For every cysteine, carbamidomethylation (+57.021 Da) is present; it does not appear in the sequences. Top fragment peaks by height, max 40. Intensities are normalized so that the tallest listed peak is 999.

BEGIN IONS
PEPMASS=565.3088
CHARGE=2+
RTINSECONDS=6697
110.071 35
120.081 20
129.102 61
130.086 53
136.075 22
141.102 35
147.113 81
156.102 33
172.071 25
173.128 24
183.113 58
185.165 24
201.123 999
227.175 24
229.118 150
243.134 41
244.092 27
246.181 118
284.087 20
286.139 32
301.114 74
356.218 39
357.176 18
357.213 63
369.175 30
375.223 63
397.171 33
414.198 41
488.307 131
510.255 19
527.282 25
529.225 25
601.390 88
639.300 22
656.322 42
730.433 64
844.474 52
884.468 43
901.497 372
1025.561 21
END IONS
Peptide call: DLGNEILEVK - 99%
Formula: C49H84N12O18
Matched intensity: 85%
Residues whose order the peaks leave open: D1-L2
Interpreted peaks: y1 147.113, y2 246.181, y3 375.223, y4 488.307, y5 601.390, y6 730.433, y7 844.474, y8 901.497, b2 229.118, b3 286.139, b5 529.225, y1-H2O 129.102, y1-NH3 130.086, y3-H2O 357.213, y8-NH3 884.468, a2 201.123, GN internal 172.071, IL internal 227.175, EI internal 243.134, NE internal 244.092, GNE internal 301.114, EIL internal 356.218, NEI internal 357.176, LGNE internal 414.198

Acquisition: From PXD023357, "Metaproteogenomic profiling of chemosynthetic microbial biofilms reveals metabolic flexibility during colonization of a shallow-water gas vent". The digest was prepared with trypsin.